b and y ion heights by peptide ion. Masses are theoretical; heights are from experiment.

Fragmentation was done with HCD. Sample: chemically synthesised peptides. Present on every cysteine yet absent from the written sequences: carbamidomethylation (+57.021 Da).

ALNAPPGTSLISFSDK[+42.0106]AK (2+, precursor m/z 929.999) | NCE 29
147.113	1	y(1)
185.128	4	b(2)
218.150	1	y(2)
299.171	19	b(3)
370.208	8	b(4)
388.255	2	y(3)
467.261	2	b(5)
590.314	2	y(5)
696.872	5	y(13)^2
722.383	1	b(8)
737.383	2	y(6)
745.398	100	y(14)^2
780.917	3	y(15)^2
824.415	7	y(7)
937.499	3	y(8)
1050.583	2	y(9)
1137.615	4	y(10)
1238.663	1	y(11)
1295.684	3	y(12)
1392.737	16	y(13)
1489.790	27	y(14)
1560.827	1	y(15)

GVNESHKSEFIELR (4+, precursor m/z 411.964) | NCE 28
157.097	22	b(2)
175.119	19	y(1)
265.668	5	y(4)^2
271.140	3	b(3)
288.203	55	y(2)
339.203	3	y(5)^2
341.194	2	y(8)^3
415.891	3	y(10)^3
417.246	100	y(3)
447.240	1	y(7)^2
458.905	2	y(11)^3
484.725	6	b(9)^2
490.912	5	b(13)^3
496.920	35	y(12)^3
511.287	7	y(8)^2
529.942	2	y(13)^3
530.330	30	y(4)
558.259	12	b(10)^2
579.817	12	y(9)^2
623.333	29	y(10)^2
677.398	15	y(5)
687.854	9	y(11)^2
744.876	1	y(12)^2
806.441	4	y(6)
893.473	13	y(7)
968.443	2	b(9)
1021.568	7	y(8)

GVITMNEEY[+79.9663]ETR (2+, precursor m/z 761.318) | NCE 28
157.097	11	b(2)
175.119	28	y(1)
270.181	13	b(3)
276.167	14	y(2)
371.229	28	b(4)
405.209	8	y(3)
576.207	11	y(8)^2
626.731	9	y(9)^2
648.239	10	y(4)
683.273	15	y(10)^2
777.281	35	y(5)
1020.367	84	y(7)
1151.407	72	y(8)
1252.455	100	y(9)

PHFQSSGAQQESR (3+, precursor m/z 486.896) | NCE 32
175.119	12	y(1)
235.119	35	b(2)
255.627	5	b(4)^2
260.130	2	y(4)^2
262.151	46	y(2)
299.143	3	b(5)^2
324.159	4	y(5)^2
342.659	4	b(6)^2
359.678	1	y(6)^2
371.169	8	b(7)^2
382.187	8	b(3)
391.194	47	y(3)
406.688	4	b(8)^2
470.717	2	b(9)^2
510.246	17	b(4)
519.252	100	y(4)
597.278	10	b(5)
647.311	55	y(5)
684.310	9	b(6)
718.348	10	y(6)
741.331	60	b(7)
775.369	23	y(7)
812.369	28	b(8)
862.401	5	y(8)
940.427	7	b(9)
949.433	3	y(9)

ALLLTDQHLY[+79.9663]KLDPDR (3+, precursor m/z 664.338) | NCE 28
175.119	12	y(1)
185.128	41	b(2)
298.213	27	b(3)
387.199	54	y(3)
411.297	2	b(4)
493.721	2	y(7)^2
502.226	5	y(4)
550.263	2	y(8)^2
615.310	4	y(5)
618.792	7	y(9)^2
682.822	8	y(10)^2
740.335	18	y(11)^2
743.405	2	y(6)
790.859	90	y(12)^2
802.908	4	b(13)^2
847.401	100	y(13)^2
903.943	94	y(14)^2
960.485	4	y(15)^2
986.434	9	y(7)
1099.518	6	y(8)
1236.577	2	y(9)

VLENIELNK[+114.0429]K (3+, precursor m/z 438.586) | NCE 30
147.113	12	y(1)
213.160	53	b(2)
252.150	1	y(3)^2
308.692	4	y(4)^2
342.202	16	b(3)
389.251	41	y(2)
429.756	11	y(6)^2
456.245	42	b(4)
486.777	3	y(7)^2
503.294	76	y(3)
569.329	22	b(5)
607.841	2	y(9)^2
616.378	100	y(4)
698.372	6	b(6)
745.420	77	y(5)
858.504	23	y(6)
972.547	13	y(7)
1101.590	2	y(8)

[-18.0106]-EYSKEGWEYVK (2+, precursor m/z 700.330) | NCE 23
147.113	77	y(1)
246.181	35	y(2)
409.245	39	y(3)
490.230	22	b(4)
519.766	18	y(8)^2
538.287	27	y(4)
563.282	29	y(9)^2
577.743	8	b(9)^2
619.272	64	b(5)
676.294	11	b(6)
724.366	8	y(5)
781.388	100	y(6)
862.373	15	b(7)
910.430	81	y(7)
991.416	43	b(8)
1125.557	7	y(9)
1154.479	38	b(9)
1253.547	41	b(10)

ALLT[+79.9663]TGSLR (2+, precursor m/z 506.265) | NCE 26
175.119	7	y(1)
185.128	100	b(2)
288.203	3	y(2)
298.213	22	b(3)
375.235	6	y(3)
414.205	59	y(7)^2
432.257	82	y(4)
470.747	28	y(8)^2
479.227	1	b(4)
533.304	62	y(5)
580.274	1	b(5)
714.318	41	y(6)
827.402	55	y(7)
940.486	2	y(8)

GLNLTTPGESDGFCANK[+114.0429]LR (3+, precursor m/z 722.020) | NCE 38
171.113	50	b(2)
175.119	33	y(1)
285.156	72	b(3)
288.203	26	y(2)
499.287	7	b(5)
511.764	6	y(7)^2
530.341	23	y(3)
644.384	46	y(4)
715.421	59	y(5)
782.862	62	y(13)^2
833.386	8	y(14)^2
875.452	93	y(6)
1022.520	27	y(7)
1079.542	100	y(8)
1194.568	32	y(9)
1281.600	56	y(10)
1410.643	13	y(11)
1467.665	34	y(12)
1564.717	20	y(13)